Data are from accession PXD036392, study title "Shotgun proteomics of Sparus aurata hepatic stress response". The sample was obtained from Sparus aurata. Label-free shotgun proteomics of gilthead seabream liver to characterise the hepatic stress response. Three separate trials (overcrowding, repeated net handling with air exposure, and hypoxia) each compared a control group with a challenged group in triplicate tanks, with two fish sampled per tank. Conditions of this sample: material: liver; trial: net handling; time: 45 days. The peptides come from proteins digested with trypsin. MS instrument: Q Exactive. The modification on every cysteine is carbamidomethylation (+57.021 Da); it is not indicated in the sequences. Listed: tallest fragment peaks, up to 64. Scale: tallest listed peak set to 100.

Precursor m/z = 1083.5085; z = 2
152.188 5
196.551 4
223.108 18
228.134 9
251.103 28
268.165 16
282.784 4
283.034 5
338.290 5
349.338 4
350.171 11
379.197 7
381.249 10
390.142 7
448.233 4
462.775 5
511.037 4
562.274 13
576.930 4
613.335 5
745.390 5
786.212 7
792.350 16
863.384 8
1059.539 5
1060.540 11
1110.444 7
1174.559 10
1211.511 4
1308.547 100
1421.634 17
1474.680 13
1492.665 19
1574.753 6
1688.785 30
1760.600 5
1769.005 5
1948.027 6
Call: SYVQPVALPTSCAPAGTMCR 0.99
PTMs: only the fixed ones; Theoretical neutral mass: 2165.0068 Da; Error: -2.0 ppm; Explained intensity: 67%; Cleavages seen: 9 of 19; Neutral mass: 2165.002 Da; Order not fixed by the main ion series: S1-Y2, P5-V6, P9-T10, S11-C12, P14-R20
Identified fragments: 223.108: a2 | 228.134: int(VQ) | 251.103: b2 | 268.165: int(PVA) | 350.171: b3 | 381.249: int(PVAL) | 745.390: b7 | 792.350: y7 | 863.384: y8 | 1110.444: y10 | 1308.547: y12 | 1421.634: y13 | 1492.665: y14 | 1688.785: y16